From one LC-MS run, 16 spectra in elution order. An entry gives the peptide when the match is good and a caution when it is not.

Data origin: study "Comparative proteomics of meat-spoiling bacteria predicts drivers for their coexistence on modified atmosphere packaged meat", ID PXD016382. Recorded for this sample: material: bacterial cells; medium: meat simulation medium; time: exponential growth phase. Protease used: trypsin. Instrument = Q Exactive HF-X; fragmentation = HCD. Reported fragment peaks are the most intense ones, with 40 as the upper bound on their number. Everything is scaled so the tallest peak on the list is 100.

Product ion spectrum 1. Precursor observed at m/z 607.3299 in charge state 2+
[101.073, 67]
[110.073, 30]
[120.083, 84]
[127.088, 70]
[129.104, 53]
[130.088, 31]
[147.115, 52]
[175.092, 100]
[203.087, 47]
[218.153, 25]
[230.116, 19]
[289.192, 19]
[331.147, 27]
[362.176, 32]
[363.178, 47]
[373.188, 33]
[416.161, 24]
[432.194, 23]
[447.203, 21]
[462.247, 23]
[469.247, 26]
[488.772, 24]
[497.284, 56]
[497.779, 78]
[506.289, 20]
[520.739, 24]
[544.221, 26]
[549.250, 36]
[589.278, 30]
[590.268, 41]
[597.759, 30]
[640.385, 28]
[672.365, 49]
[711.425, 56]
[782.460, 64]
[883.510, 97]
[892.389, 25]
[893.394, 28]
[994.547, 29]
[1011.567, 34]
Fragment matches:
  147.115 y1
  218.153 y2
  289.192 y3
  640.385 y6
  711.425 y7
  782.460 y8
  883.510 y9
  1011.567 y10
  506.289 y10(2+)
  203.087 b2
  331.147 b3
  432.194 b4
  129.104 y1-H2O
  130.088 y1-NH3
  994.547 y10-NH3
  497.284 y10-H2O(2+)
  497.779 y10-NH3(2+)
  175.092 a2
  230.116 int. QT
  101.073 immonium Q
  110.073 immonium H
Candidate peptides: {"AMQTAATHLAAK": "99%"}
Modifications: none | Precursor error: +13.8 ppm | Matched intensity: 59% | Organism: Leuconostoc gelidum | Precursor neutral mass: 1212.645 Da

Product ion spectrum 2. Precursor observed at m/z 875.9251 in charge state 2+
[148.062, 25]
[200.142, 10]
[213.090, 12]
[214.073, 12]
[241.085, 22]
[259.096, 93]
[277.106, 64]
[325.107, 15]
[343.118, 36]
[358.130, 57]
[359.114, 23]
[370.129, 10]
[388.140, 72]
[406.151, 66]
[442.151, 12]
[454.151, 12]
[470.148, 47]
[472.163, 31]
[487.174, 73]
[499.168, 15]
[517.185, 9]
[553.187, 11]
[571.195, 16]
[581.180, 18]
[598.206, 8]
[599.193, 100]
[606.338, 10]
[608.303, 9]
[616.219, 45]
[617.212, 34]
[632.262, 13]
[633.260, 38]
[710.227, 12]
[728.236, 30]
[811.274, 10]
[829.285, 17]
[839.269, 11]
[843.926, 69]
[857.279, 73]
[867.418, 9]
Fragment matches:
  867.418 precursor-NH3(2+)
Candidate peptides: {"KGEMINM[+15.9949]EAVGNGQTR": "45%", "KGEMINMESVGNGQTR": "10%", "KGEM[+15.9949]INMEAVGNGQTR": "5%"}
Precursor neutral mass: 1749.836 Da

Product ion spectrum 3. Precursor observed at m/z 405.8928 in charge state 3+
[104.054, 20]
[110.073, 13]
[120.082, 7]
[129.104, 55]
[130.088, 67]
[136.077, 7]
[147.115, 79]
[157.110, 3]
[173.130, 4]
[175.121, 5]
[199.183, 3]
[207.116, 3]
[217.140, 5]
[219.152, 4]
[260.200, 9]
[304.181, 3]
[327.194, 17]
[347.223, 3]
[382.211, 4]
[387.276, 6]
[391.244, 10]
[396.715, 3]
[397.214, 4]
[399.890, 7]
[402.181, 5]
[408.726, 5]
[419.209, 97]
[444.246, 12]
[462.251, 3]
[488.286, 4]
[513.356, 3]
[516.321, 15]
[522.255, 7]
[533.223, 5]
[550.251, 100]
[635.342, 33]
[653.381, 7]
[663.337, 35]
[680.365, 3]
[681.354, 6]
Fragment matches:
  175.121 y1
  387.276 y3
  516.321 y4
  653.381 y5
  327.194 y5(2+)
  408.726 y6(2+)
  444.246 y7(2+)
  157.110 y1-H2O
  382.211 b4-H2O
  399.890 precursor-H2O(3+)
  110.073 immonium H
  136.077 immonium Y
Candidate peptides: {"QSIAYHEIVR": "90%"}
Modifications: none | Precursor error: +13.0 ppm | Matched intensity: 15% | Organism: Leuconostoc gelidum | Precursor neutral mass: 1214.657 Da

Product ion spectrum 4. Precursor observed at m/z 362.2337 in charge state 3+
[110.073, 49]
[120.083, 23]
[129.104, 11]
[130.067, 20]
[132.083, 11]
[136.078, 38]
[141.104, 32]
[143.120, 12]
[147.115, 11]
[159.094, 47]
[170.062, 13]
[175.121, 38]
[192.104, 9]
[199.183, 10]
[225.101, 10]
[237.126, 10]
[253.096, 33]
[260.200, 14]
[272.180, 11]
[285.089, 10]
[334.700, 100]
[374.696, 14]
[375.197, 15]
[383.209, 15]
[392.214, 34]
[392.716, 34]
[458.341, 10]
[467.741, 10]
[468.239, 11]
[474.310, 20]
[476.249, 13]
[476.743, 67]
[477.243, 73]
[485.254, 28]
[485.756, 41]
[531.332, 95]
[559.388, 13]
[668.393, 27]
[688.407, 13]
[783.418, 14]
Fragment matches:
  147.115 y1
  688.407 y6
  129.104 y1-H2O
  199.183 a2
Candidate peptides: {"ILAVGQLDKK": "60%"}
Precursor neutral mass: 1083.679 Da

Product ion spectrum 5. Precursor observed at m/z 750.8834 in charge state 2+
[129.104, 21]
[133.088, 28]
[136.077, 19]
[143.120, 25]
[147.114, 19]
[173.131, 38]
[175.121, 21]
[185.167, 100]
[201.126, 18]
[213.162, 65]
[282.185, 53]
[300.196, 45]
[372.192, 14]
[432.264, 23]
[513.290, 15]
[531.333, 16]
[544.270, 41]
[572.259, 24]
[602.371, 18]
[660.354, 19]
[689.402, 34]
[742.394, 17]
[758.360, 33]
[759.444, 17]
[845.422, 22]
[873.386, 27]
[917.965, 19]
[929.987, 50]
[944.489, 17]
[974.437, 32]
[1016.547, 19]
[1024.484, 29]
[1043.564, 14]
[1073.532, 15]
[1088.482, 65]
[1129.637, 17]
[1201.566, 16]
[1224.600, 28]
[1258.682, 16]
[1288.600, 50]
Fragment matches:
  175.121 y1
  572.259 y4
  758.360 y6
  873.386 y7
  974.437 y8
  1088.482 y9
  1201.566 y10
  1288.600 y11
  213.162 b2
  300.196 b3
  1024.484 y9-CH4SO
  1224.600 y11-CH4SO
  282.185 b3-H2O
  185.167 a2
  173.131 int. SI-CO
  201.126 int. SI
  136.077 immonium Y
Candidate peptides: {"IVSINTDSVYM[+15.9949]SR": "99%"}
Modifications: oxidation on M11 | Precursor error: +15.5 ppm | Matched intensity: 57% | Precursor neutral mass: 1499.752 Da

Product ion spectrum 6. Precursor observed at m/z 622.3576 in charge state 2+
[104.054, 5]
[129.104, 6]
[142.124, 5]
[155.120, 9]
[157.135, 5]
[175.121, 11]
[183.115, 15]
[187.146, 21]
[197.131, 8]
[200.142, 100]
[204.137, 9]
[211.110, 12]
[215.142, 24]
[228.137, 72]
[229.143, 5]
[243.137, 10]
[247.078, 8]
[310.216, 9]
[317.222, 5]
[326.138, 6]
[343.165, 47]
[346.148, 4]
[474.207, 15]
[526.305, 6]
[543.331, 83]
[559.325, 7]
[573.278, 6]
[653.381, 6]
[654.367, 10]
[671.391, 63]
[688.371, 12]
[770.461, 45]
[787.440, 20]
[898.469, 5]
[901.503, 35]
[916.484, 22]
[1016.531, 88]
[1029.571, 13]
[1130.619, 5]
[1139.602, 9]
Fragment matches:
  204.137 y2
  317.222 y3
  559.325 y5
  688.371 y6
  787.440 y7
  916.484 y8
  1029.571 y9
  1130.619 y10
  215.142 b2
  129.104 y1-H2O
  898.469 y8-H2O
  197.131 b2-H2O
  310.216 b3-H2O
  187.146 a2
Candidate peptides: {"LTIEVENQIGK": "99%"}
Modifications: none | Precursor error: +15.0 ppm | Matched intensity: 20% | Organism: Leuconostoc gelidum | Precursor neutral mass: 1242.701 Da
Likely also present: NLDMVQPSAIR (2+), giving y1 175.121, b2 228.137, b3 343.165, b4 474.207, y5 543.331, b5 573.278, y6 671.391, y7 770.461, y8 901.503, y9 1016.531

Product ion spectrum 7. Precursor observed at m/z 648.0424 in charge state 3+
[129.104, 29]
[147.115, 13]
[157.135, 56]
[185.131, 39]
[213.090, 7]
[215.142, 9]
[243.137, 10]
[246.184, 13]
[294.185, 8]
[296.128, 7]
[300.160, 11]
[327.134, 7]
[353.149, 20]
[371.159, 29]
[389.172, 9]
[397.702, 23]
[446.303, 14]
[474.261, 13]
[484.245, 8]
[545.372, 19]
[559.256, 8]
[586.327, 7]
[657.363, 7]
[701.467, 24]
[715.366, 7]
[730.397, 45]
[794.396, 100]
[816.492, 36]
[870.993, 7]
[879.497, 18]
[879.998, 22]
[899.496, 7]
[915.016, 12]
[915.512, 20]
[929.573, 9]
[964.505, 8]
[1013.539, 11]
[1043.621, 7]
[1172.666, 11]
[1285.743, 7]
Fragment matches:
  147.115 y1
  246.184 y2
  446.303 y4
  545.372 y5
  701.467 y7
  816.492 y8
  929.573 y9
  1043.621 y10
  1172.666 y11
  1285.743 y12
  879.497 y16(2+)
  915.016 y17(2+)
  185.131 b2
  300.160 b3
  657.363 b6
  899.496 b8
  1013.539 b9
  129.104 y1-H2O
  215.142 y4-NH3(2+)
  157.135 a2
  243.137 int. IE
  879.998 y16(2+)+i
  915.512 y17(2+)+i
Candidate peptides: {"LADTQKIENLDGVVTVVK": "99%"}
Modifications: none | Precursor error: +13.9 ppm | Matched intensity: 56% | Precursor neutral mass: 1941.105 Da

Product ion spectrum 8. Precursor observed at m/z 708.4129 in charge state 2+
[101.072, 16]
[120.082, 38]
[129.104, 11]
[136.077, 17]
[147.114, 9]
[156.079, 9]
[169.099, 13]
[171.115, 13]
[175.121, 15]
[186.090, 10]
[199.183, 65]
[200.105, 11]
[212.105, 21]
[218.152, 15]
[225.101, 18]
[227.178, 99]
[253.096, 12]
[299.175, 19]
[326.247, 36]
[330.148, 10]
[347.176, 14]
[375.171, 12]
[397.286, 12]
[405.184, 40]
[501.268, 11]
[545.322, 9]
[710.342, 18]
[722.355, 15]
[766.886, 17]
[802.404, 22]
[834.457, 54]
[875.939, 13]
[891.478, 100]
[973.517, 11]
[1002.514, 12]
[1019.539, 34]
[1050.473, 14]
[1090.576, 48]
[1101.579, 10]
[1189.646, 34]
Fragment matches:
  175.121 y1
  834.457 y8
  891.478 y9
  1019.539 y10
  1090.576 y11
  1189.646 y12
  227.178 b2
  326.247 b3
  397.286 b4
  1002.514 y10-NH3
  501.268 y10-H2O(2+)
  199.183 a2
  171.115 int. VA
  186.090 int. QG
  200.105 int. AQ
  212.105 int. GPG
  299.175 int. VAQ
  101.072 immonium Q
  120.082 immonium F
Candidate peptides: {"IIVAQGPGSFTGLR": "90%"}
Modifications: none | Precursor error: +12.7 ppm | Matched intensity: 68% | Organism: Leuconostoc gelidum | Precursor neutral mass: 1414.811 Da

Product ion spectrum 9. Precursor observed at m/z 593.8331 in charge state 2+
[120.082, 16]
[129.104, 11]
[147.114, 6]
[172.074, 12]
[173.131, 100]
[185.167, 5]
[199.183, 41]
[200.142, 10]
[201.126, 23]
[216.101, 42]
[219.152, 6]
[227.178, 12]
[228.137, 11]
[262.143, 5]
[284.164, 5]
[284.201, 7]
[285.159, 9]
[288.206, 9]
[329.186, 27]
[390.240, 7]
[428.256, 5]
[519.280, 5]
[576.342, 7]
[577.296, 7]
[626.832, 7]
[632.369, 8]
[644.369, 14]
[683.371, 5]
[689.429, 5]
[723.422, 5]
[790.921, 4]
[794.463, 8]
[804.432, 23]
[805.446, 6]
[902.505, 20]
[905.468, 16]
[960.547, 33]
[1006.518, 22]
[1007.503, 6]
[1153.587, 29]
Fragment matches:
  288.206 y2
  902.505 y8
  172.074 b2
  285.159 b3
Candidate peptides: {"NGISAEVLDLR": "90%"}
Modifications: none | Precursor error: +13.7 ppm | Matched intensity: 8% | Precursor neutral mass: 1185.652 Da

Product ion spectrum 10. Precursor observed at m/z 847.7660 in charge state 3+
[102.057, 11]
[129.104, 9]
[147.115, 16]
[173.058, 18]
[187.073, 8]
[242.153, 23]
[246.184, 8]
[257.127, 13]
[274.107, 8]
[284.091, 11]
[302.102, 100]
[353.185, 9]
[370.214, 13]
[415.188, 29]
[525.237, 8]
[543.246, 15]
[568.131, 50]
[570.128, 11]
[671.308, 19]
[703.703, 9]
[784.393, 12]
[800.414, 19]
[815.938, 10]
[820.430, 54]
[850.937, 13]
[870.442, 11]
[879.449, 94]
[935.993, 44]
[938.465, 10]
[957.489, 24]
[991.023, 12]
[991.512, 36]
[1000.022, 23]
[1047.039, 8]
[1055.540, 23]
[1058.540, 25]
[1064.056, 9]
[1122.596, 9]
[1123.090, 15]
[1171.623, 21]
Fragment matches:
  147.115 y1
  246.184 y2
  820.430 y7
  957.489 y8
  1058.540 y9
  1171.623 y10
  800.414 y14(2+)
  850.937 y15(2+)
  879.449 y16(2+)
  935.993 y17(2+)
  1000.022 y18(2+)
  1064.056 y19(2+)
  173.058 b2
  302.102 b3
  415.188 b4
  543.246 b5
  671.308 b6
  784.393 b7
  129.104 y1-H2O
  353.185 y6-H2O(2+)
  870.442 y16-H2O(2+)
  991.023 y18-H2O(2+)
  991.512 y18-NH3(2+)
  1055.540 y19-NH3(2+)
  284.091 b3-H2O
  525.237 b5-H2O
  274.107 a3
  187.073 int. GE
  242.153 int. LQ
  257.127 int. QQ
  370.214 int. LQQ
  102.057 immonium E
Candidate peptides: {"DGELQQIGTGEEILTHPANEYVK": "99%"}
Modifications: none | Precursor error: +14.4 ppm | Matched intensity: 86% | Precursor neutral mass: 2540.276 Da

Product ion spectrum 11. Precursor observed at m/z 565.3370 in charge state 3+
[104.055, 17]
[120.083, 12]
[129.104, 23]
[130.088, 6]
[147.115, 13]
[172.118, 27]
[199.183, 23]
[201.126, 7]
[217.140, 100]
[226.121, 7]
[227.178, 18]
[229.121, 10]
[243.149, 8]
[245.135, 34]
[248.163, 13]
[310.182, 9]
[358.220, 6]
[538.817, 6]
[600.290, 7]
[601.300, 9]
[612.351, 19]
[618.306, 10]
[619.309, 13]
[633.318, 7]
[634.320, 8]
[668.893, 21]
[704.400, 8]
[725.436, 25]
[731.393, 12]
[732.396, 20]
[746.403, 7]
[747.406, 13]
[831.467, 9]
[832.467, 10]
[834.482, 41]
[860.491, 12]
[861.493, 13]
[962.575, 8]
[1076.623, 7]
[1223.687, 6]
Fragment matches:
  147.115 y1
  248.163 y2
  834.482 y7
  962.575 y8
  1076.623 y9
  538.817 y9(2+)
  1223.687 y10
  612.351 y10(2+)
  668.893 y11(2+)
  725.436 y12(2+)
  245.135 b2
  358.220 b3
  129.104 y1-H2O
  130.088 y1-NH3
  217.140 a2
  199.183 int. II-CO
  227.178 int. II
  243.149 int. NK
  104.055 immonium M
  120.083 immonium F
Candidate peptides: {"MIILFNKPYNVLTK": "99%"}
Modifications: none | Precursor error: +15.0 ppm | Matched intensity: 65% | Precursor neutral mass: 1692.989 Da

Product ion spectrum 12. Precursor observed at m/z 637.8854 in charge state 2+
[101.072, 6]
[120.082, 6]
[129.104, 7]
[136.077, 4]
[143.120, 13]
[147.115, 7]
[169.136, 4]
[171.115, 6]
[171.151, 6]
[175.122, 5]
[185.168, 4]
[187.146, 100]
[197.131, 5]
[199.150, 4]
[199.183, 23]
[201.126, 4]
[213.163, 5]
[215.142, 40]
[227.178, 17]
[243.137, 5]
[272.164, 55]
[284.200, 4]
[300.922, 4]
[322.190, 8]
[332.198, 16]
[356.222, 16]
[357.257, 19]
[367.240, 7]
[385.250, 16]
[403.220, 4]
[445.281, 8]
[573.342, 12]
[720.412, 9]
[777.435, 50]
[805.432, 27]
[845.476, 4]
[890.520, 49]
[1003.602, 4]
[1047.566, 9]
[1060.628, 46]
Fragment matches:
  147.115 y1
  332.198 y3
  445.281 y4
  573.342 y6
  720.412 y7
  777.435 y8
  890.520 y9
  1003.602 y10
  1060.628 y11
  215.142 b2
  272.164 b3
  385.250 b4
  129.104 y1-H2O
  197.131 b2-H2O
  367.240 b4-H2O
  187.146 a2
  357.257 a4
  143.120 int. IG-CO
  171.115 int. IG
  199.183 int. II-CO
  227.178 int. II
  284.200 int. IGI
  101.072 immonium Q
  120.082 immonium F
Candidate peptides: {"TIGIIGFGAIGQK": "99%"}
Modifications: none | Precursor error: +13.2 ppm | Matched intensity: 82% | Organism: Leuconostoc gelidum | Precursor neutral mass: 1273.756 Da

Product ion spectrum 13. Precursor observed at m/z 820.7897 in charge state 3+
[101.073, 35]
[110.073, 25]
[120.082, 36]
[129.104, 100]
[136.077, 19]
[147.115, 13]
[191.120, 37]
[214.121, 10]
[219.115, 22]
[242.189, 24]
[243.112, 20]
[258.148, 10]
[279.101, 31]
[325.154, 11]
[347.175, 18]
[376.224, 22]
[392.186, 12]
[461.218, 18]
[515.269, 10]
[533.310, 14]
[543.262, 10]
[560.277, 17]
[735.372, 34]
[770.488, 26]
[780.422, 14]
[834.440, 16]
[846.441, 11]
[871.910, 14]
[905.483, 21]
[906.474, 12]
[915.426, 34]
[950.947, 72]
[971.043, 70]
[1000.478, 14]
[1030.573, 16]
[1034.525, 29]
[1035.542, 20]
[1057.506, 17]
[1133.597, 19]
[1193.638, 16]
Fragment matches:
  147.115 y1
  376.224 y3
  770.488 y7
  1030.573 y9
  1193.638 y10
  971.043 y17(2+)
  279.101 b2
  392.186 b3
  780.422 b13(2+)
  129.104 y1-H2O
  258.148 y2-NH3
  101.073 immonium Q
  110.073 immonium H
  136.077 immonium Y
Candidate peptides: {"YDIKPLVTLSHYEMPIALTQK": "90%"}
Modifications: none | Precursor error: +13.7 ppm | Matched intensity: 42% | Precursor neutral mass: 2459.347 Da
Likely also present: AFQNVASFDDTMVEAVSDETRK (3+), giving b2 219.115, b3 347.175, b4 461.218, y4 533.310, y6 735.372, y7 834.440, y8 905.483, y9 1034.525, y10 1133.597

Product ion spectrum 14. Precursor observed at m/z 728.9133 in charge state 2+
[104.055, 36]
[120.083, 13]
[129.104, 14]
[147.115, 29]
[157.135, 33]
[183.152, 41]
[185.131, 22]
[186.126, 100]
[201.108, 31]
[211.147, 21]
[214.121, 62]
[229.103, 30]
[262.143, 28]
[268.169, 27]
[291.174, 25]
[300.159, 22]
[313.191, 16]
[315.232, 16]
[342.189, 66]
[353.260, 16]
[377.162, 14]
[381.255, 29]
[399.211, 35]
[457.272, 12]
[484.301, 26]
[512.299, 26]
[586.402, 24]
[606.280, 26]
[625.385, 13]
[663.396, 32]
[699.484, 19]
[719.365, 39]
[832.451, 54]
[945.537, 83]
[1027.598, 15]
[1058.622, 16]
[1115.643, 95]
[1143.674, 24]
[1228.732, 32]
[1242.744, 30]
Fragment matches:
  147.115 y1
  606.280 y5
  719.365 y6
  832.451 y7
  945.537 y8
  1058.622 y9
  1115.643 y10
  1228.732 y11
  663.396 y12(2+)
  229.103 b2
  342.189 b3
  399.211 b4
  512.299 b5
  625.385 b6
  129.104 y1-H2O
  201.108 a2
  484.301 a5
  183.152 int. PI-CO
  211.147 int. PI
  268.169 int. PIG
  381.255 int. PIGI
  104.055 immonium M
Candidate peptides: {"MPIGIILLNDTEK": "90%"}
Modifications: none | Precursor error: +7.8 ppm | Matched intensity: 62% | Precursor neutral mass: 1455.812 Da

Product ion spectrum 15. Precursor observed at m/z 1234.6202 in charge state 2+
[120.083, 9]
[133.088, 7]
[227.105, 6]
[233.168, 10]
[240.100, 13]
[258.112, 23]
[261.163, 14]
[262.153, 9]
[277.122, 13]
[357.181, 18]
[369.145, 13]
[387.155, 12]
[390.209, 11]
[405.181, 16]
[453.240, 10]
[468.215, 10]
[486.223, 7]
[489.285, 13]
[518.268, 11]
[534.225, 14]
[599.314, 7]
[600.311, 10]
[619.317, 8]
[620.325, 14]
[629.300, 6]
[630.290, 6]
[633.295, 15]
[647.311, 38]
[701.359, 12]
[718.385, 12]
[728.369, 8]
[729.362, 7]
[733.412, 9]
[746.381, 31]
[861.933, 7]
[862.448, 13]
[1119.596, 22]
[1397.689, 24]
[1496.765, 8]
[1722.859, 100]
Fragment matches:
  262.153 y2
  489.285 y4
  620.325 y5
  733.412 y6
  862.448 y7
  1119.596 y10
  1397.689 y12
  1496.765 y13
  1722.859 y15
  861.933 y15(2+)
  261.163 b2
  390.209 b3
  518.268 b4
  647.311 b5
  746.381 b6
  629.300 b5-H2O
  630.290 b5-NH3
  728.369 b6-H2O
  233.168 a2
  619.317 a5
  718.385 a6
  227.105 int. PE
  240.100 int. EQ-H2O
  258.112 int. EQ
  277.122 int. FE
  357.181 int. QEV
  369.145 int. EQE-H2O
  387.155 int. EQE
  405.181 int. FEQ
  486.223 int. EQEV
  534.225 int. FEQE
  120.083 immonium F
Candidate peptides: {"LFEQEVPEVYDGTVEIMNISR": "99%"}
Modifications: none | Precursor error: +12.9 ppm | Matched intensity: 87% | Precursor neutral mass: 2467.226 Da

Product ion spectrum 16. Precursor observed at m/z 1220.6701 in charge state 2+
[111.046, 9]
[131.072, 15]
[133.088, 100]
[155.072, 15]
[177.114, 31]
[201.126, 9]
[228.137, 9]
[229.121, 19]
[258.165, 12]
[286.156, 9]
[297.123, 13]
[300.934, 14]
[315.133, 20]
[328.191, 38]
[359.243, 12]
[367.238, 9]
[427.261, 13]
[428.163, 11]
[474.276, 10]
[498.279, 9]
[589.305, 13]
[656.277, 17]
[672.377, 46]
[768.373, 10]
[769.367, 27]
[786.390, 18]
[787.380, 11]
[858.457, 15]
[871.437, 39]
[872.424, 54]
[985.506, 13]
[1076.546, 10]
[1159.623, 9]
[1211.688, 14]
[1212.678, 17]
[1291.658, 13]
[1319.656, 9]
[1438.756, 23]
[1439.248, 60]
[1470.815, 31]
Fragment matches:
  672.377 y6
  858.457 y7
  1159.623 y10
  1470.815 y13
  229.121 b2
  328.191 b3
  427.261 b4
  201.126 a2
  498.279 int. TLWP
Candidate peptides: {"DLVVSLDDLPTISTLWPQKGDK": "90%"}
Modifications: none | Precursor error: +14.7 ppm | Matched intensity: 23% | Precursor neutral mass: 2439.326 Da